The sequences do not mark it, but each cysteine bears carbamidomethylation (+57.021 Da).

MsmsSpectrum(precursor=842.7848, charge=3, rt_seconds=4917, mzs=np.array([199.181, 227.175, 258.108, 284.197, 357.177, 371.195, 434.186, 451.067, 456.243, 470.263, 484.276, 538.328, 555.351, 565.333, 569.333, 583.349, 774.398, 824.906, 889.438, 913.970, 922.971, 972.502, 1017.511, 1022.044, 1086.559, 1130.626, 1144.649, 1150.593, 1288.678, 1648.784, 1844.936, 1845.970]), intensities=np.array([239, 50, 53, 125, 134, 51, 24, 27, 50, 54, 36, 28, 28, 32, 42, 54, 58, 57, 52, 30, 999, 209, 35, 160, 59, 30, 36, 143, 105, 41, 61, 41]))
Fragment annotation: 774.398 y7; 889.438 y8 +D; 1130.626 y10 +LK; 1288.678 y12 +GT; 824.906 y16 2+; 1844.936 y18 +PV; 922.971 y18 2+; 972.502 y19 2+ +V; 1022.044 y20 2+ +V; 1086.559 y21 2+ +E; 1150.593 y23 2+ +GA; 227.175 b2 +LL; 284.197 b3 +G; 484.276 b5 +AE; 583.349 b6 +V; 913.970 y18-H2O 2+; 565.333 b6-H2O; 199.181 a2; 555.351 a6; 258.108 internal GAE; 357.177 internal GAEV; 371.195 internal LGAE
Peptide matches: {"LLGAEVVPVTSGN[+0.9840]GTLKDATNEAIR": 0.85}
Mods: deamidation on N13
Formula: C108H184N30O39
Matched intensity: 88%
Taxon: Bacillus subtilis
Neutral mass: 2525.333 Da

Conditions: Species listed for the study: Escherichia coli and Bacillus subtilis subsp. subtilis 6051-HGW. Sample conditions: strain: ATCC 6051; material: cells; medium: Bacillus minimal medium with glucose; treatment: glucose-2-13C labeling; dose: 0% 13C2 glucose (natural abundance). Protease used: trypsin. Note that the data were acquired on Q Exactive Plus with HCD fragmentation.